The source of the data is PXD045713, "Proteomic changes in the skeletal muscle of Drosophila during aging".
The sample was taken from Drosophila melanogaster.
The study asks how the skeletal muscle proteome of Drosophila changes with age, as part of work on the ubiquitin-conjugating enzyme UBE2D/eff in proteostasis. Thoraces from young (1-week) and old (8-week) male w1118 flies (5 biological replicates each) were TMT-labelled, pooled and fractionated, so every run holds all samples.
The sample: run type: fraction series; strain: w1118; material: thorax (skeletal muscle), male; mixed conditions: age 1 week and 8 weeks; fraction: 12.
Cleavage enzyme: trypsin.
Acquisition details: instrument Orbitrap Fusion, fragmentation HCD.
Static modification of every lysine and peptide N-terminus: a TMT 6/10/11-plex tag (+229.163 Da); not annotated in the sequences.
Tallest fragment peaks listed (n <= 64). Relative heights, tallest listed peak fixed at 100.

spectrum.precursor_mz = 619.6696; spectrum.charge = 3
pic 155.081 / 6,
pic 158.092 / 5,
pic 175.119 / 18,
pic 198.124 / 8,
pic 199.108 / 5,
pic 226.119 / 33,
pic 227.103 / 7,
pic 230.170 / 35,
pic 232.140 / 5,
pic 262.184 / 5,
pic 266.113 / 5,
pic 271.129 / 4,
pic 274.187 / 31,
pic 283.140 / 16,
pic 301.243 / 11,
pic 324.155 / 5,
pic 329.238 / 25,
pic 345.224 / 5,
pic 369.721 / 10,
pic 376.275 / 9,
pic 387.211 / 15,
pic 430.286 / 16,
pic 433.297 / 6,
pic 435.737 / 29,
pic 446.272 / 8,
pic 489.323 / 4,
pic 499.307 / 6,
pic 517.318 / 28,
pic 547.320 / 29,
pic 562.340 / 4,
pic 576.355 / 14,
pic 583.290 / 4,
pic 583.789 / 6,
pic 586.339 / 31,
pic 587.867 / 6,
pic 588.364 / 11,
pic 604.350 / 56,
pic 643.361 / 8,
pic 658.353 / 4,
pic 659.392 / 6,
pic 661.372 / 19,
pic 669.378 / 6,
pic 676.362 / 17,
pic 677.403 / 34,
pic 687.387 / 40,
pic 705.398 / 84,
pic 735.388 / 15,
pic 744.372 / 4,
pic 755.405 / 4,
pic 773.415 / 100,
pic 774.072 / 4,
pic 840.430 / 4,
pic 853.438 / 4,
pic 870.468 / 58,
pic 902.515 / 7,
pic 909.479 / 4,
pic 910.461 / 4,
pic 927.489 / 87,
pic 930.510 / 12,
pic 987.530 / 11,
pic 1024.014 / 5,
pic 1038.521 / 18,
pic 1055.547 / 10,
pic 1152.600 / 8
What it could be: {"VTSSTPQGPPETTLGR": "high, 99%"}
Calculated mass: 1855.9842 Da
Mass error: +1.5 ppm
Bonds covered: 15 of 15
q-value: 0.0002
Species: Drosophila melanogaster
Neutral mass: 1855.987 Da
Matched peaks: y1 (175.119); y2 (232.140); y3 (345.224); y4 (446.272); y5 (547.320); y6 (676.362); y7 (773.415); y7 2+ (387.211); y8 (870.468); y8 2+ (435.737); y9 (927.489); y10 (1055.547); y11 (1152.600); b1 (329.238); b2 (430.286); b3 (517.318); b4 (604.350); b5 (705.398); b7 (930.510); b8 (987.530); y1-NH3 (158.092); y6-H2O (658.353); y7-H2O (755.405); y8-NH3 (853.438); y9-H2O (909.479); y9-NH3 (910.461); y10-NH3 (1038.521); b3-H2O (499.307); b4-H2O (586.339); b5-H2O (687.387); a1 (301.243); a3 (489.323); a4 (576.355); a5 (677.403); a7 (902.515); int GP (155.081); int PQ-CO (198.124); int TP (199.108); int PQ (226.119); int PE (227.103); int PQG (283.140); int PPE (324.155); cleaved tag (230.170)